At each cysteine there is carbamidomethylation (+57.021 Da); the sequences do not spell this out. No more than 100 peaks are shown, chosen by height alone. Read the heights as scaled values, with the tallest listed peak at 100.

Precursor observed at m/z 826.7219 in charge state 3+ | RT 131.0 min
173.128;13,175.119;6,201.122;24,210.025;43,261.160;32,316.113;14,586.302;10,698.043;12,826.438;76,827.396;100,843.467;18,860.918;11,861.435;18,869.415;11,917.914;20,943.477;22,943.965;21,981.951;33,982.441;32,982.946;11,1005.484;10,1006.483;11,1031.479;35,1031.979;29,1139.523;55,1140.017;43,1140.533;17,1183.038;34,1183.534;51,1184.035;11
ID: LSSEVQDITRNDDGSWHVEYK
Estimated probability: 90%
Molecular formula: C106H160N30O39 | Theoretical neutral mass: 2477.1459 Da | Precursor mass error: -0.8 ppm | Bonds covered: 7 of 20 | Source protein: Probable malate:quinone oxidoreductase 3 (mqo3, Q88IS4) | Position in protein: 227-247 | Organism: Pseudomonas putida | Precursor neutral mass: 2477.144 Da | Stretches of unproven order: S3-E4, D7-D13, G14-S15, W16-K21
Annotated peaks:
mz,ion
861.435,y6
1005.484,y8
917.914,y15²⁺
981.951,y16²⁺
1031.479,y17²⁺
1139.523,y19²⁺
1183.038,y20²⁺
201.122,b2
173.128,a2
1006.483,y8 13C
1031.979,y17²⁺ 13C
1140.017,y19²⁺ 13C
1183.534,y20²⁺ 13C
1184.035,y20²⁺ 13C2

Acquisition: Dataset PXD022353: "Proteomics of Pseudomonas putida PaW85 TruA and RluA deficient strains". Organism of origin: Pseudomonas putida KT2440. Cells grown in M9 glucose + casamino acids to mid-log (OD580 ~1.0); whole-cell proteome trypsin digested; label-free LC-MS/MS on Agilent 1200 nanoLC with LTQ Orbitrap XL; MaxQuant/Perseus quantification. Digestion: trypsin. Spectra were acquired on LTQ Orbitrap XL.